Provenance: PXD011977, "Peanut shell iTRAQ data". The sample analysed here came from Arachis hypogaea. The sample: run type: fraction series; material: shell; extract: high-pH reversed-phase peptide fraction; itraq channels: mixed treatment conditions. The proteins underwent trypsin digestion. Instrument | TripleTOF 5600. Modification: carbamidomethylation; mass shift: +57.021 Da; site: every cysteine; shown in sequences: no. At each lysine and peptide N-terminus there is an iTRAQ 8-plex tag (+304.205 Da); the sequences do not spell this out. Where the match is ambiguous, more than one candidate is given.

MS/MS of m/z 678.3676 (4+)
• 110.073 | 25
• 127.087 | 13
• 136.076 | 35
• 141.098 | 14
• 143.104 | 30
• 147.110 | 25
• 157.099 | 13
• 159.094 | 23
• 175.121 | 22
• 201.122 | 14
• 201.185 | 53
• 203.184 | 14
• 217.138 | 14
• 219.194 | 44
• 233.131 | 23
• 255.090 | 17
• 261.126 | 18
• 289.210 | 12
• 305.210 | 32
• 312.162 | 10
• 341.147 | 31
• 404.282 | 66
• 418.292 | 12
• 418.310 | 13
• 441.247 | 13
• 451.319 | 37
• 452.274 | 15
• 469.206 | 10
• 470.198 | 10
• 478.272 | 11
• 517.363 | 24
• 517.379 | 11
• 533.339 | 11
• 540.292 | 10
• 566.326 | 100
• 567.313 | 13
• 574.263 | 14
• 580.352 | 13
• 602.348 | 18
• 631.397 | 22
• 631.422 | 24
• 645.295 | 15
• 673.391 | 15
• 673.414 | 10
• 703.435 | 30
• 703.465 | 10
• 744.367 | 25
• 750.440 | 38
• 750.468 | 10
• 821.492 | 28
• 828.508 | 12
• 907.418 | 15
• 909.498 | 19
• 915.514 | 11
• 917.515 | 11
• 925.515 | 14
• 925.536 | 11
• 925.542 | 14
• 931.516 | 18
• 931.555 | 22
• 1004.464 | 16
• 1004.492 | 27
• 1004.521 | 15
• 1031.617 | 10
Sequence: FNIAAPGADQSVYFPFTEK [90%]
Elemental formula: C113[13C]14H188N28[15N]2O35 | Mass error: +5.5 ppm | Matched intensity: 26% | Protein's organism: Arachis hypogaea | Measured neutral mass: 2709.441 Da
Ion assignments: 566.326 (b2); 750.440 (b4); 451.319 (y1); 136.076 (immonium Y); 305.210 (whole tag); 341.147 (internal-PGAD); 821.492 (b5); 452.274 (b1); 580.352 (y2); 925.536 (y5); 469.206 (internal-PGADQ)